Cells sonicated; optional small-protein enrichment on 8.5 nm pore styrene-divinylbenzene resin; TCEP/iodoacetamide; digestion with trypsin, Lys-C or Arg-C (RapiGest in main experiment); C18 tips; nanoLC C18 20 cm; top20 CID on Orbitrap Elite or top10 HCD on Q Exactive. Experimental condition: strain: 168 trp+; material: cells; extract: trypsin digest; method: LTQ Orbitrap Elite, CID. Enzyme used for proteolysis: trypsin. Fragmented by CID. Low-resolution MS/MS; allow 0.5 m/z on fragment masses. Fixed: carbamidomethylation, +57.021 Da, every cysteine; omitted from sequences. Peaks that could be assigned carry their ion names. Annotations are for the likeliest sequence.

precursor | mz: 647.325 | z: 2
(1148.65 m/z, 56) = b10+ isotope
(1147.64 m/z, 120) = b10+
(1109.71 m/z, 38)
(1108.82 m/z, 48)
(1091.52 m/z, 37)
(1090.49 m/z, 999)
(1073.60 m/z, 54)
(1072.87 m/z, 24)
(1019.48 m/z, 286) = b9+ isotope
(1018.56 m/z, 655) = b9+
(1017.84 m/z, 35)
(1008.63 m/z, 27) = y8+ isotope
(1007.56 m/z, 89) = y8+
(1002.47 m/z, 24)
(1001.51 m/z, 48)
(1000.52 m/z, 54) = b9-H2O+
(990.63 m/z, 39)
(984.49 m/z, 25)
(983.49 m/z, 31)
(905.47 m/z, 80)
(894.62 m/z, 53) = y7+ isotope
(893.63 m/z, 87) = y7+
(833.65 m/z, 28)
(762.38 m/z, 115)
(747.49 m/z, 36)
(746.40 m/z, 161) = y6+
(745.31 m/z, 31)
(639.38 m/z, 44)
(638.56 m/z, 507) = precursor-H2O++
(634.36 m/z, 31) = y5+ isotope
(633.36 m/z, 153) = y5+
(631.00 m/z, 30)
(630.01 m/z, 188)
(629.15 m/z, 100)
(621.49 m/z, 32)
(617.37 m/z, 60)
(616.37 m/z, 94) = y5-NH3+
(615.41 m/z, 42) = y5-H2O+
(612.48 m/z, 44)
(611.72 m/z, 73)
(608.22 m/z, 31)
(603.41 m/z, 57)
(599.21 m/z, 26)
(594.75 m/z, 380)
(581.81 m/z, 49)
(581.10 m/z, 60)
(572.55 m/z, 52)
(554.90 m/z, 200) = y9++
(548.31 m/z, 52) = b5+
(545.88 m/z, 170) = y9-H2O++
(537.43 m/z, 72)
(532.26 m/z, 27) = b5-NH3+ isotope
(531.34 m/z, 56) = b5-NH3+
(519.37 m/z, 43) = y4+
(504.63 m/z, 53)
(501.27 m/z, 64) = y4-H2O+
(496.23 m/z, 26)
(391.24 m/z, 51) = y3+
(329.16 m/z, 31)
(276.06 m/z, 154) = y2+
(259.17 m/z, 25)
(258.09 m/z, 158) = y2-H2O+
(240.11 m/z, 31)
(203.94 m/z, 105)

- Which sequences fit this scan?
  ANTNFLNKDEK
Reliability: secure

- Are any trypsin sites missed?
  Number missed: 1, directly after K8.

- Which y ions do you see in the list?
  y2, y3, y4, y5, y6, y7, y8 and y9.